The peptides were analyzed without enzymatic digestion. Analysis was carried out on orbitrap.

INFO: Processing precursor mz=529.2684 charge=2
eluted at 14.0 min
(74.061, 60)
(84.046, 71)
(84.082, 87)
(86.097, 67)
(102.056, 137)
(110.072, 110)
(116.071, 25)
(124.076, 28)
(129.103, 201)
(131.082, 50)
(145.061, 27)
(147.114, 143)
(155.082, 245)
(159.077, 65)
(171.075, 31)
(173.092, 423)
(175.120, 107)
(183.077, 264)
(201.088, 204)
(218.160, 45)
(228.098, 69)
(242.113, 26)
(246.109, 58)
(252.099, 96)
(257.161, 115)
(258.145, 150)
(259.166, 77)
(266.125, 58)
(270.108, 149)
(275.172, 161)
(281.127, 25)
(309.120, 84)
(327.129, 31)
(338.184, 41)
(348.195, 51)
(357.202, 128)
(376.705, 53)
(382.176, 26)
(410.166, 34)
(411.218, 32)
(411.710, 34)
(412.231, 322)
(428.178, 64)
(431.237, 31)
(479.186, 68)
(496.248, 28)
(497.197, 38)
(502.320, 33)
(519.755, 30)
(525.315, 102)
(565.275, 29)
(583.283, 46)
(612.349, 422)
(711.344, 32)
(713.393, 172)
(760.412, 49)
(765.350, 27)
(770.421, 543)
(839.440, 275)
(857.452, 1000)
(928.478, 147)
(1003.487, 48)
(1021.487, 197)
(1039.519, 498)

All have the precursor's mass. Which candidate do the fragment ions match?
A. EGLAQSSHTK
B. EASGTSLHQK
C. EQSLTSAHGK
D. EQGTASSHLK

Pick B, EASGTSLHQK. Series b and y, matched ions: 2 for A, 11 for B, 5 for C and 2 for D.

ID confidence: high, 99%
Annotation:
imm. T: 74.061
imm. E-H2O: 84.046
imm. K-NH3: 84.082
imm. L/I: 86.097
a1: 102.056
imm. H: 110.072
y1-H2O: 129.103
int. AS-CO: 131.082
int. SG: 145.061
y1: 147.114
int. AS: 159.077
a2: 173.092
b2-H2O: 183.077
b2: 201.088
int. SGT-H2O: 228.098
int. SGT: 246.109
y2-H2O: 257.161
y2-NH3: 258.145
int. HQ: 266.125
b3-H2O: 270.108
y2: 275.172
b4-H2O: 327.129
int. SLH: 338.184
y6-H2O(2+): 348.195
y6(2+): 357.202
y7-H2O(2+): 376.705
y3: 412.231
b5-H2O: 428.178
y4: 525.315
y5: 612.349
y6: 713.393
b8-H2O: 765.350
y7: 770.421
y8-H2O: 839.440
y8: 857.452
y9: 928.478